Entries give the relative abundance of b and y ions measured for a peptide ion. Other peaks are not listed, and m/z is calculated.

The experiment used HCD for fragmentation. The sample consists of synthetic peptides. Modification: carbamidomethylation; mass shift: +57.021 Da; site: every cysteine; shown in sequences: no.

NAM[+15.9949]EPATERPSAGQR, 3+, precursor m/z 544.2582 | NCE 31
175.119 3 y1
186.087 10 b2
333.123 11 b3
501.260 8 y9^2+
585.305 100 y11^2+
649.826 42 y12^2+
723.344 48 y13^2+
758.862 5 y14^2+

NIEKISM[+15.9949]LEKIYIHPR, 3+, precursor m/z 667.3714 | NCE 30
175.119 47 y1
228.134 44 b2
272.172 37 y2
357.177 18 b3
399.735 11 y6^2+
409.231 30 y3
463.782 17 y7^2+
522.315 29 y4
598.356 11 b5
658.363 20 y10^2+
658.368 20 b11^2+
685.378 100 y5
685.388 100 b6
701.879 26 y11^2+
758.421 51 y12^2+
798.462 58 y6
822.469 50 y13^2+
886.990 73 y14^2+
926.557 32 y7
945.507 8 b8
1074.550 11 b9

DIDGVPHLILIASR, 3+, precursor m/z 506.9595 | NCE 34
175.119 9 y1
229.118 19 b2
262.151 2 y2
333.188 6 y3
344.145 3 b3
401.167 2 b4
446.272 10 y4
461.795 23 y8^2+
510.322 100 y9^2+
559.356 17 y5
559.856 2 y10^2+
588.367 11 y11^2+
645.880 37 y12^2+
672.440 23 y6
785.524 28 y7
922.583 5 y8
1019.636 17 y9

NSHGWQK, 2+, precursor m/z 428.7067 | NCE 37
147.113 100 y1
202.082 4 b2
275.171 29 y2
328.169 50 y5^2+
339.141 23 b3
371.685 13 y6^2+
396.163 49 b4
461.251 17 y3
518.272 70 y4
582.242 19 b5
655.331 22 y5
742.363 3 y6

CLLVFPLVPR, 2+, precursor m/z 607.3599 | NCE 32
272.172 20 y2
274.122 81 b2
371.240 4 y3
387.206 88 b3
486.274 12 b4
581.377 82 y5
728.445 100 y6
827.514 91 y7
940.598 98 y8

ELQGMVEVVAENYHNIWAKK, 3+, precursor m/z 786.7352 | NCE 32
147.113 39 y1
243.134 18 b2
275.208 50 y2
346.245 31 y3
428.214 10 b4
532.324 49 y4
559.254 13 b5
587.312 19 y9^2+
645.408 7 y5
651.833 33 y10^2+
687.352 65 y11^2+
736.886 56 y12^2+
786.420 59 y13^2+
850.941 100 y14^2+
896.510 44 y7
900.476 66 y15^2+
965.996 17 y16^2+
985.502 37 b9
994.507 81 y17^2+
1058.536 17 y18^2+
1059.573 32 y8
1173.616 37 y9
1302.659 42 y10
1373.696 66 y11
1472.765 38 y12

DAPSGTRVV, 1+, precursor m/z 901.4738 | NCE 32
217.155 1 y2
474.303 1 y4
529.225 1 b6
531.325 1 y5
618.357 1 y6
685.326 7 b7
715.410 6 y7
784.395 3 b8
786.447 100 y8

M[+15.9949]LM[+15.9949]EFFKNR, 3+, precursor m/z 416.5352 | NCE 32
175.119 70 y1
209.132 3 y3^2+
261.127 3 b2
282.666 5 y4^2+
289.162 22 y2
356.200 8 y5^2+
417.257 100 y3
420.722 5 y6^2+
494.239 12 y7^2+
564.325 23 y4
711.394 13 y5
840.436 8 y6

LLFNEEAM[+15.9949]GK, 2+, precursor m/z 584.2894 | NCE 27
147.113 1 y1
204.134 11 y2
227.175 85 b2
340.650 1 y6^2+
351.170 8 y3
374.244 8 b3
397.671 2 y7^2+
422.207 17 y4
471.205 40 y8^2+
488.287 2 b4
527.747 11 y9^2+
551.249 21 y5
617.329 2 b5
680.292 23 y6
794.335 43 y7
817.409 1 b7
941.403 100 y8
964.444 1 b8
1021.466 1 b9
1054.487 9 y9

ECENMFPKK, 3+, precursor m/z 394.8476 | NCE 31
147.113 33 y1
186.634 11 y3^2+
260.168 5 y4^2+
275.208 19 y2
290.081 9 b2
372.261 100 y3
382.710 6 y6^2+
447.231 3 y7^2+
519.329 37 y4
527.246 3 y8^2+
533.166 7 b4
650.369 12 y5
664.207 7 b5
764.412 3 y6

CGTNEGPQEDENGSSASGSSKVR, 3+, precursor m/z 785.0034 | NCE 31
175.119 29 y1
274.187 14 y2
317.188 8 y6^2+
360.704 29 y7^2+
396.222 25 y8^2+
439.738 28 y9^2+
483.254 15 y10^2+
489.314 17 y4
511.765 25 y11^2+
562.193 9 b5
568.786 33 y12^2+
576.346 12 y5
633.368 63 y6
690.821 61 y14^2+
720.400 100 y7
755.342 17 y15^2+
791.437 46 y8
878.469 73 y9
896.409 93 y18^2+
965.501 29 y10
1022.523 43 y11
1136.565 48 y12
1380.635 21 y14